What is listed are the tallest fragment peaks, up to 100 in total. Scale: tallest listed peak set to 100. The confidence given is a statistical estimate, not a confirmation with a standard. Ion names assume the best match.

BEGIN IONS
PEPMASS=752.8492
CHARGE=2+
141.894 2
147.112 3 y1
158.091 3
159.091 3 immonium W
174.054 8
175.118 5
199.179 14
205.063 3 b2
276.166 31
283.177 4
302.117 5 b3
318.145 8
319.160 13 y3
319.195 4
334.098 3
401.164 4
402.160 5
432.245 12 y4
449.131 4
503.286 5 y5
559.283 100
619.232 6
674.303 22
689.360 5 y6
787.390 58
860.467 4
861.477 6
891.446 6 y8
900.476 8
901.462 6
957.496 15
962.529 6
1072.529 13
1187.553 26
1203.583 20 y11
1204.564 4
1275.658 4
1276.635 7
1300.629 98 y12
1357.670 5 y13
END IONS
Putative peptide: M(ox)GPPSQAMWALGDK (secure, 99%)
Calculated monoisotopic mass: 1503.6850 Da
Bonds covered: 9 of 13
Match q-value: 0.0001
Protein match: Acetyl-CoA carboxylase 1 (ACACA, Q13085)
Order taken from the database: P4-Q6, A7-M8, G12-D13

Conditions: Organism: Homo sapiens. Sample conditions: strain: HCT116; material: cells; treatment: doxorubicin and biotin; dose: doxorubicin 1 µM; biotin 50 µM; time: 24 h; medium: McCoy's 5A with dialyzed FBS; extract: streptavidin enrichment of biotinylated proteins. Digestion of the proteins employed trypsin. MS used: Q Exactive. Fragment peaks have been charge-reduced to 1+ wherever their charge could be determined.